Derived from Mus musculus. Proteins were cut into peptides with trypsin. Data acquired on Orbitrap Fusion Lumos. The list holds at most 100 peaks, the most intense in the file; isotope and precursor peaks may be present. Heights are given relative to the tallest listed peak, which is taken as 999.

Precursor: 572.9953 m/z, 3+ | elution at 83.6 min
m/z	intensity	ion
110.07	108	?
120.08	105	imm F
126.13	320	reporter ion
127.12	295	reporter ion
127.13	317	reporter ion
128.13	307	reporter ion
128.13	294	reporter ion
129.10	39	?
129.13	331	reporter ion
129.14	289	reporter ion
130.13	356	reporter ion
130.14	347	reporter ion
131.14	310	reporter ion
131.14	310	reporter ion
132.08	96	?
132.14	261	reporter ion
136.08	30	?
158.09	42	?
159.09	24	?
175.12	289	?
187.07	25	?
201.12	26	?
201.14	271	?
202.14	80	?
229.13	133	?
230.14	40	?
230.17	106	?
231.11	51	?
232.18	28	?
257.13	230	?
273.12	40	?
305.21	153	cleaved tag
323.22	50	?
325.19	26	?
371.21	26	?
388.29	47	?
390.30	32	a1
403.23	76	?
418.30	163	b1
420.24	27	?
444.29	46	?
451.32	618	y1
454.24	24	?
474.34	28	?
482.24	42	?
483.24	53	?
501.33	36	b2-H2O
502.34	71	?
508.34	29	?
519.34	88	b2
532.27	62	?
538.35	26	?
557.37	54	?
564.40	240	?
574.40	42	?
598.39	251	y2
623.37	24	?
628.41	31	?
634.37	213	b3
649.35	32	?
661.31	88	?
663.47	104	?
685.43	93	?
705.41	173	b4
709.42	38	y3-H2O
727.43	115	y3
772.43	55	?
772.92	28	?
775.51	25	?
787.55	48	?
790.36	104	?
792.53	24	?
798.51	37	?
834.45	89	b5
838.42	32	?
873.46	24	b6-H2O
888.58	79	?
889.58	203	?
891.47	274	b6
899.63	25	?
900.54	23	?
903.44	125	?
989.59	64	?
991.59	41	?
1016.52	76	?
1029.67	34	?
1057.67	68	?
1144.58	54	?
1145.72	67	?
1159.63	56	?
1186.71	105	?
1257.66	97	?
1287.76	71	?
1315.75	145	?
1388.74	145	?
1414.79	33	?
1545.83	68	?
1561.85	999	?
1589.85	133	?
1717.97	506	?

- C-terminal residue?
  The residue is lysine (K).

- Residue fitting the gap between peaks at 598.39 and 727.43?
  The difference is 129.04, which corresponds to glutamate (E), residue mass 129.04.

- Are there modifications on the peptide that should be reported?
  Yes: a TMTpro tag on the N-terminus, deamidation on N3 and a TMTpro tag on K10.

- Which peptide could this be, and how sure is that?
  (tmtpro)-LTN(deam)AEGVEFK(tmtpro) - high, 99%

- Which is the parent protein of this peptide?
  Signal recognition particle subunit SRP72 (Srp72, F8VQC1), residues 288 to 297.